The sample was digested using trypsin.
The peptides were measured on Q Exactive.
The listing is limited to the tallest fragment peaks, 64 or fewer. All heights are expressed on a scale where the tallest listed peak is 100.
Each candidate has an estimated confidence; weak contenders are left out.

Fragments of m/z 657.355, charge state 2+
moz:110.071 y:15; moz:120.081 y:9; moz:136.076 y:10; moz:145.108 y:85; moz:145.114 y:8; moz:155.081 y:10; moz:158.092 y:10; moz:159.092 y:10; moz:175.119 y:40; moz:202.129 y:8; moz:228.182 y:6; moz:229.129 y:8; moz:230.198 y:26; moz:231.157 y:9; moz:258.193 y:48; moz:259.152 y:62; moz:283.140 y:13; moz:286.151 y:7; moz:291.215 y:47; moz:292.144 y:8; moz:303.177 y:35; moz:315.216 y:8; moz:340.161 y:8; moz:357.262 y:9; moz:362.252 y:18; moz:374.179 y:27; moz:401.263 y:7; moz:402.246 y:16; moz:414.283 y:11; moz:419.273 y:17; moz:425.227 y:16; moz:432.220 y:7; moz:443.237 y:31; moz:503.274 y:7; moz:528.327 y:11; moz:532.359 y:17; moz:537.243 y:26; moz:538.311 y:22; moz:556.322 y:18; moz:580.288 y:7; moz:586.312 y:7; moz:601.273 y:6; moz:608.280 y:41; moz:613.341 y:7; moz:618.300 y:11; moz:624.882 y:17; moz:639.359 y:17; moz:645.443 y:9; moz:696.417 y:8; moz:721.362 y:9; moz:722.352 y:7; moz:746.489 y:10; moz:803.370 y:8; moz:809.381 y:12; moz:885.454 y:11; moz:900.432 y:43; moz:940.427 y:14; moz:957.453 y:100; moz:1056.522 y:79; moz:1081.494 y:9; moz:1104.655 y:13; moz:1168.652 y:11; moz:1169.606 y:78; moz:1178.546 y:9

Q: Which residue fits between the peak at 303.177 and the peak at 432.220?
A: It works out to 129.043, which fits glutamate (E) (residue mass 129.043).

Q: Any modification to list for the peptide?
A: Yes. Modification(s): an iTRAQ 4-plex tag on the N-terminus.

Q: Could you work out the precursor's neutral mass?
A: That works out to 1312.695 Da: (m/z − 1.00728) × 2.

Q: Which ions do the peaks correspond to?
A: 175.119 (y1+), 303.177 (y3+), 432.220 (y4+), 618.300 (y5+), 900.432 (y8+), 957.453 (y9+), 1056.522 (y10+), 258.193 (b1+), 357.262 (b2+), 414.283 (b3+), 696.417 (b6+), 158.092 (y1-NH3+), 229.129 (y2-NH3+), 286.151 (y3-NH3+), 601.273 (y5-NH3+), 940.427 (y9-NH3+), 230.198 (a1+), 283.140 (internal-PGQ), 340.161 (internal-GPGQ), 159.092 (imm(W)), 145.108 (intact tag)

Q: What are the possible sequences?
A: {"[+144.1021]-LVGPGQWEGAR": "secure"}

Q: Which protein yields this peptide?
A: Dimethylaniline monooxygenase [N-oxide-forming] 2 (Fmo2, Q8K2I3), residues 475 to 485.

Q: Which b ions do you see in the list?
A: b1, b2, b3 and b6.

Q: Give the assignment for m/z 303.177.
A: Peak at m/z 303.177, assigned y3+: the last 3 residues (GAR), charge 1+.

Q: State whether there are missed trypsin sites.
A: Zero missed sites.